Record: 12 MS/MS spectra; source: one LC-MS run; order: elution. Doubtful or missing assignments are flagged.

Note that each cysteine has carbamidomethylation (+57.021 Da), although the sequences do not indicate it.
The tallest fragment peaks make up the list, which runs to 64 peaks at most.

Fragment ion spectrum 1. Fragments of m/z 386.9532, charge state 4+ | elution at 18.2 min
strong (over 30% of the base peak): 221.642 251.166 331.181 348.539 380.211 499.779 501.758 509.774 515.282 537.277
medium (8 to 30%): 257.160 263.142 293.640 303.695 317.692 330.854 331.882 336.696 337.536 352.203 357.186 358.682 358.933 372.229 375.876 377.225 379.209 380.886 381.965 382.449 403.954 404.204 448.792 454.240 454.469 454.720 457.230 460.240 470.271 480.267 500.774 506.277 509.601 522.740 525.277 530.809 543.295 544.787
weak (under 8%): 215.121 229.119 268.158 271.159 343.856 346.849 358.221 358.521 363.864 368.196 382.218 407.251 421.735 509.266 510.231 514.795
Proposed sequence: RYHESELEGRRL (70%); anything else (30%)
Assignments: 251.166 = y4++ | 480.267 = y8++ | 522.740 = b8++ | 544.787 = y9++ | 382.449 = p-H2O++++ | 372.229 = y6++ | 457.230 = b3 | 293.640 = b4++ | 229.119 = b3++

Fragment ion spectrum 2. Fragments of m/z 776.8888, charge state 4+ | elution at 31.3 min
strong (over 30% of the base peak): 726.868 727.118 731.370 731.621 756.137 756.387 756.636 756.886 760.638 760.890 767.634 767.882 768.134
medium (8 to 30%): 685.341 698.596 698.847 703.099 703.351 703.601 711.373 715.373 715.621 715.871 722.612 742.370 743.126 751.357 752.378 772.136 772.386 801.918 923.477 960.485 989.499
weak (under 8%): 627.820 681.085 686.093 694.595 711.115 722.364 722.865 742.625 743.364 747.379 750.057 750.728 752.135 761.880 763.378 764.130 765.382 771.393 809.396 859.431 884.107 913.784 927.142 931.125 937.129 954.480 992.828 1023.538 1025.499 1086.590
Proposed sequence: HSTKSGEETTSLKDYVTRM(+15.99)KEGQKAIY as its M+1 isotope (90%)
Modifications: oxidation on M19 | Cleavages seen: 9 of 26 | From protein: Histidine kinase/HSP90-like ATPase domain-containing protein (CHLRE_09g386750v5, A8J1U1) | Organism: Chlamydomonas reinhardtii
Assignments: 760.890 = p-CH4SO++++ 13C | 760.638 = p-CH4SO++++ | 960.485 = y25+++ | 772.136 = p-H2O++++ | 801.918 = y13++ | 751.357 = b14++ | 742.370 = y26++++ | 772.386 = p-NH3++++ | 923.477 = y15++ | 989.499 = y26+++ | 711.373 = y12-H2O++ | 884.107 = y23+++ | 859.431 = y14++ | 1023.538 = y17++ | 742.625 = y26++++ 13C | 937.129 = b25+++ | 750.057 = y19+++

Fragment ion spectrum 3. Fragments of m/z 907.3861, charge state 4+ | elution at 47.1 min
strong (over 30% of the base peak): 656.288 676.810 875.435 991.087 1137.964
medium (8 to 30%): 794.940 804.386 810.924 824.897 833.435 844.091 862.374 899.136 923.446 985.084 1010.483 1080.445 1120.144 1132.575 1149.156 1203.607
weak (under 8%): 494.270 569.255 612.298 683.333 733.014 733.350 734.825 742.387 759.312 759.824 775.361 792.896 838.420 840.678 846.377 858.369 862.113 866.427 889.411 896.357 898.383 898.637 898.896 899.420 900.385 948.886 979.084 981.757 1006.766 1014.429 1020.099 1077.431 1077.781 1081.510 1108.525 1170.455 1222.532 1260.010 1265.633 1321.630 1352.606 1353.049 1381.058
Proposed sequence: SSRTVCDAAGCVKDEYGDSTDPM(+15.99)GGAGPISGDKSY (90%)
Modifications: oxidation on M23 | Cleavages seen: 10 of 34 | From protein: Peptidase M11 gametolysin domain-containing protein (CHLRE_03g144564v5, A8J363) | Organism: Chlamydomonas reinhardtii
Assignments: 656.288 = y6 | 991.087 = b29+++ | 1137.964 = b21++ | 676.810 = y14++ | 923.446 = y9 | 1120.144 = b33+++ | 1149.156 = b34+++ | 1080.445 = b20++ | 1352.606 = y14 | 569.255 = y5 | 1020.099 = b30+++ | 866.427 = y8 | 900.385 = b16++ | 1381.058 = b27++ | 1108.525 = y12 | 1260.010 = b23++ | 1222.532 = y24-H2O++

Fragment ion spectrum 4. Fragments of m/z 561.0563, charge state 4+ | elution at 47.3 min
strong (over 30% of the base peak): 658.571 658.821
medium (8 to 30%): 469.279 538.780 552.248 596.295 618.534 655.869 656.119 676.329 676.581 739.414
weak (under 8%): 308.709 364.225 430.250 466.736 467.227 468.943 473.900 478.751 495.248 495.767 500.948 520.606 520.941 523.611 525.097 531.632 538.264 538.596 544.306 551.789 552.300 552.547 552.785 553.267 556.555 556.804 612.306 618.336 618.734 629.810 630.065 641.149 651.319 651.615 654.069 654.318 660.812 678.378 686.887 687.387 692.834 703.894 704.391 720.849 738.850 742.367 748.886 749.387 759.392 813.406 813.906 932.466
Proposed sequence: HATINNLAFGRSVDETKRVL (65%); anything else (35%)
Assignments: 739.414 = y13++ | 704.391 = y12++ 13C | 651.319 = b6 | 703.894 = y12++ | 556.804 = p-NH3++++ | 678.378 = y18+++ | 556.555 = p-H2O++++ | 813.906 = b15++ 13C | 364.225 = y6-H2O++ | 749.387 = b14++ 13C | 748.886 = b14++ | 813.406 = b15++ | 308.709 = y5++

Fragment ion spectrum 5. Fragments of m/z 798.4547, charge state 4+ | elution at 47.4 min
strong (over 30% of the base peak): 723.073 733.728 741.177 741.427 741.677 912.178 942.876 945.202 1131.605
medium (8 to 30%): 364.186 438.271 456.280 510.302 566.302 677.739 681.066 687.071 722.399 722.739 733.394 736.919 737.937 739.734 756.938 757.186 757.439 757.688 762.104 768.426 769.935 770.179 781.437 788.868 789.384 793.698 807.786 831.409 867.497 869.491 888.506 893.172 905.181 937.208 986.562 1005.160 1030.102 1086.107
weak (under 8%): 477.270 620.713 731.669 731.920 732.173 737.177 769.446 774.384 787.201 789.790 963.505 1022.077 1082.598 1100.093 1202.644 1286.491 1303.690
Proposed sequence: IDKVGAGKHIQAGASKVLITAPAKDKDIPTF as its M+1 isotope (99%)
Modifications: none | Cleavages seen: 18 of 30 | From protein: Glyceraldehyde-3-phosphate dehydrogenase A, chloroplastic (GAPA, P50362) | Organism: Chlamydomonas reinhardtii
Assignments: 942.876 = b28+++ | 912.178 = y27+++ | 741.427 = y29++++ 13C | 741.677 = y29++++ 13C2 | 741.177 = y29++++ | 945.202 = y28+++ | 1131.605 = y10 | 364.186 = y3 | 456.280 = b4 | 687.071 = b21+++ | 762.104 = y22+++ | 1030.102 = b21++ | 905.181 = b27+++ | 566.302 = y10++ | 793.698 = p-H2O++++ | 986.562 = y19++ | 1086.107 = y21++ | 888.506 = b9-H2O | 807.786 = y23+++ | 893.172 = y26+++ | 769.935 = y30++++ | 438.271 = b4-H2O | 781.437 = b16++ | 510.302 = b10++ | 869.491 = y25+++ | 477.270 = y4 | 1022.077 = y20++ | 1303.690 = y12 | 963.505 = y8 | 1202.644 = y11

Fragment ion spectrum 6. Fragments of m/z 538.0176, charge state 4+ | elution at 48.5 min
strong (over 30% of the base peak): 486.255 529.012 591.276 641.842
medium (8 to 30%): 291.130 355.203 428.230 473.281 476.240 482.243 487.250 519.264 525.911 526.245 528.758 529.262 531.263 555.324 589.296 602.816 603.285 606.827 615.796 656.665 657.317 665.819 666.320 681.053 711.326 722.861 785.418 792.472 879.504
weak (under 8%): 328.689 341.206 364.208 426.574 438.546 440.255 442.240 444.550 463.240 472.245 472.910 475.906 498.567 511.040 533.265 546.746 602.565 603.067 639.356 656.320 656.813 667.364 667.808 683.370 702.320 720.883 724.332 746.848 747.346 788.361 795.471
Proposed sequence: RDLGITASELQHGDGM(+15.99)RIY as its M+1 isotope (90%)
Modifications: oxidation on M16 | Cleavages seen: 7 of 18 | From protein: Uncharacterized protein (CHLRE_06g282900v5, A8J246) | Organism: Chlamydomonas reinhardtii
Assignments: 711.326 = y12++ | 555.324 = b5 | 355.203 = b7-H2O++ | 603.285 = y10++ | 463.240 = b9-H2O++ | 747.346 = y13++ 13C | 667.808 = y11++ | 364.208 = b7++ | 328.689 = b6++ | 702.320 = y12-H2O++ | 442.240 = b4 | 788.361 = y14-H2O++ | 746.848 = y13++ | 533.265 = p-H2O++++ | 546.746 = y9++ | 472.245 = b9++

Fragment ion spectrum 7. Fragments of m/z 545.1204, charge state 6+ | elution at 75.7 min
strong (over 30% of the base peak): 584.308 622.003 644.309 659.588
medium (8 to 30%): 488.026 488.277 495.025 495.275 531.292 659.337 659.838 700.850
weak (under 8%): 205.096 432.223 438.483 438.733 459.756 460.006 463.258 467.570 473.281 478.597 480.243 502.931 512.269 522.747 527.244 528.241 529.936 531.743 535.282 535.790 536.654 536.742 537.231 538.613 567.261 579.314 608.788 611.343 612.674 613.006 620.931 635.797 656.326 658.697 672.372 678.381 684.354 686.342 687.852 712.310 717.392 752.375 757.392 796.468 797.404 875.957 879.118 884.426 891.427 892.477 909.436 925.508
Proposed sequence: VEKYVEEPRHIEIQIIADHYGNVVHLY as its M+2 isotope (60%); anything else (40%)
Assignments: 644.309 = y11++ | 622.003 = b15+++ | 584.308 = b14+++ | 531.292 = y4 | 700.850 = y12++ | 635.797 = y11-NH3++ | 875.957 = b14++ | 757.392 = y13++ | 467.570 = y12+++ | 432.223 = y3 | 608.788 = y10++

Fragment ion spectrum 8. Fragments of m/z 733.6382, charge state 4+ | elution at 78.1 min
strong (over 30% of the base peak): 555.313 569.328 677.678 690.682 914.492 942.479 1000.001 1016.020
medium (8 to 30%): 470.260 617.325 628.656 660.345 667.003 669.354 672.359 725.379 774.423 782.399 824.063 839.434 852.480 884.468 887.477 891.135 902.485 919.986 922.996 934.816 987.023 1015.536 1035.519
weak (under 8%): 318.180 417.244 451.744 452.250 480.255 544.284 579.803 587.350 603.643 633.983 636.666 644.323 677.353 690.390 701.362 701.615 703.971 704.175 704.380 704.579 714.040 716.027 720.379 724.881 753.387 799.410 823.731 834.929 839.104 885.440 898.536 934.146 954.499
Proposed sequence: IHQPLGGAQGQATDIEIQANEILHHKL (60%); anything else (40%)
Assignments: 942.479 = b10-NH3 | 1015.536 = y18++ | 922.996 = y16++ | 887.477 = y15++ | 470.260 = int(NEIL) | 884.468 = b9-H2O | 987.023 = y17++ | 902.485 = b9 | 774.423 = b8 | 934.146 = b26+++ | 544.284 = b11++ | 677.353 = y18+++ | 451.744 = b9++ | 579.803 = b12++ | 480.255 = b10++

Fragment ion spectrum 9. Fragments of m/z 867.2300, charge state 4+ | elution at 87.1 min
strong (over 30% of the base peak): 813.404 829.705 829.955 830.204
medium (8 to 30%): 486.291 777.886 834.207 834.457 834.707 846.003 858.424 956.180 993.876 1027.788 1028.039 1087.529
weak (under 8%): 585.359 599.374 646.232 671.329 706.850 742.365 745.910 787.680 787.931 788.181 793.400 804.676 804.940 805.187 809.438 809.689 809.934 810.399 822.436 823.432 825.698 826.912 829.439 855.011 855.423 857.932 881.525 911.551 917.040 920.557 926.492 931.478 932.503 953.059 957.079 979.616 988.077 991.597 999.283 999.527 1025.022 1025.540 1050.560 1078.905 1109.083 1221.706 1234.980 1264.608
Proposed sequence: RAVPAFADGQEQAAAAAPVARPAPTAPVLALPASVL as its M+1 isotope (90%)
Modifications: none | Cleavages seen: 12 of 35 | From protein: Uncharacterized protein (CHLRE_07g319950v5, A0A2K3DJ01) | Organism: Chlamydomonas reinhardtii
Assignments: 813.404 = b17++ | 993.876 = b31+++ | 956.180 = b30+++ | 777.886 = b16++ | 486.291 = y5 | 920.557 = y19++ | 742.365 = b15++ | 599.374 = y6 | 706.850 = b14++ | 671.329 = b13++ | 932.503 = b29+++ | 1025.022 = b21++ | 829.439 = b26+++ | 1109.083 = b23++ | 1078.905 = b34+++ | 911.551 = y19-H2O++ | 979.616 = y10 | 991.597 = y21++

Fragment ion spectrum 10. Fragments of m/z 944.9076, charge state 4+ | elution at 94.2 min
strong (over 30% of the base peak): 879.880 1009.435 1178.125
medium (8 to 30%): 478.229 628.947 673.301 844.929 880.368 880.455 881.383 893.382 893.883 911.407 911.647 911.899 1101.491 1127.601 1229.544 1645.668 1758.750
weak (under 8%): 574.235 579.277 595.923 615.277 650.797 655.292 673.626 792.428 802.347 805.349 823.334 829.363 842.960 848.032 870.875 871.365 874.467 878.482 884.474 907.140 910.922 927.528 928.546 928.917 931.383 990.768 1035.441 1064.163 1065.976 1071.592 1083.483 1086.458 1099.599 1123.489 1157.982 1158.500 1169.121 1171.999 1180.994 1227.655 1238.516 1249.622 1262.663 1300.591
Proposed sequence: SIDEEVEEGLGAADDDLPPLEEDAAAGEGSRM(+15.99)EEVD as its M+1 isotope (90%)
Modifications: oxidation on M32 | Cleavages seen: 11 of 35 | From protein: Histidine kinase/HSP90-like ATPase domain-containing protein (CHLRE_09g386750v5, A8J1U1) | Organism: Chlamydomonas reinhardtii
Assignments: 1009.435 = y19++ | 673.301 = b6 | 1758.750 = b17 | 1101.491 = b10 | 1645.668 = b16 | 1229.544 = b12 | 1238.516 = y23++ | 1123.489 = y21++ | 931.383 = b8 | 1065.976 = y20++ | 1180.994 = y22++ | 655.292 = b6-H2O | 802.347 = b7 | 574.235 = b5 | 1083.483 = b10-H2O | 1300.591 = b13 | 1171.999 = y22-H2O++

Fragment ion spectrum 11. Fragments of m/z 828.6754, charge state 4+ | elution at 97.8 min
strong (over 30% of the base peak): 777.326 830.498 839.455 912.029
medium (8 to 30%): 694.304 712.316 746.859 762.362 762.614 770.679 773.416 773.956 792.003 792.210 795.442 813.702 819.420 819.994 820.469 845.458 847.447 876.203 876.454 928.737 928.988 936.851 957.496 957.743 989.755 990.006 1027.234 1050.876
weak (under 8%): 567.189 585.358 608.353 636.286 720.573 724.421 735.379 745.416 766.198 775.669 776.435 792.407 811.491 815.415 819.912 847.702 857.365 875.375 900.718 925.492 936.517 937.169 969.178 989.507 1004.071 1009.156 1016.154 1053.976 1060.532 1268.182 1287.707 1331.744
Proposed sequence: ISRVPPAADALRSLVLYPSPEDSVPICCDL as its M+1 isotope (90%)
Modifications: only the fixed ones | Cleavages seen: 8 of 29 | From protein: Pherophorin domain-containing protein (CHLRE_07g346900v5, A0A2K3DL05) | Organism: Chlamydomonas reinhardtii
Assignments: 777.326 = y6 | 912.029 = b17++ | 830.498 = b16++ | 845.458 = b24+++ | 773.956 = b15++ | 567.189 = y4 | 724.421 = b14++ | 1060.532 = b29+++ | 1004.071 = b19++ | 608.353 = b17+++

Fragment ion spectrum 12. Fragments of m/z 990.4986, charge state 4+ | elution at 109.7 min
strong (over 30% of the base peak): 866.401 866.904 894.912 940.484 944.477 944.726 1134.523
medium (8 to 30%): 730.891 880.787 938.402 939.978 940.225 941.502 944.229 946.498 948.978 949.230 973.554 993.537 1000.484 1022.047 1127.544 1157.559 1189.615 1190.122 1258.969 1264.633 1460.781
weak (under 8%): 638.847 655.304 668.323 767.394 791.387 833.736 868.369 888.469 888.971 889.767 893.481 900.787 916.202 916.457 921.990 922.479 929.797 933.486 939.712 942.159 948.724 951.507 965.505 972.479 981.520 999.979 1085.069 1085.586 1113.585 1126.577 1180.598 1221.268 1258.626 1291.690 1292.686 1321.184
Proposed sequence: QVASCSSFAPVPDSANLGPLPAFPSPASPIQVVSGSASIF as its M+2 isotope (60%); anything else (40%)
Assignments: 1134.523 = b11 | 938.402 = b9 | 668.323 = y7 | 1292.686 = y13 13C | 1291.690 = y13 | 767.394 = y8

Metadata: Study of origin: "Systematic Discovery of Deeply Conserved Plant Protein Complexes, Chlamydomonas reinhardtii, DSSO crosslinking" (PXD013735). The sample was taken from Chlamydomonas reinhardtii. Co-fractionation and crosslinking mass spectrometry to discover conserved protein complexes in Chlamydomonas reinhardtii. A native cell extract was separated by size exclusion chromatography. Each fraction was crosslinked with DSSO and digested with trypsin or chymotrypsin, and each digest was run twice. The sample: run type: fraction series; strain: UTEX 90; material: whole-cell native extract; treatment: DSSO crosslinking (0.5 mM, 1 hour); extract: size exclusion chromatography fraction of native extract; fraction: SEC fraction 19. The peptides come from proteins digested with chymotrypsin. Mass spectrometer: Orbitrap Fusion Lumos. Fragmentation method: CID.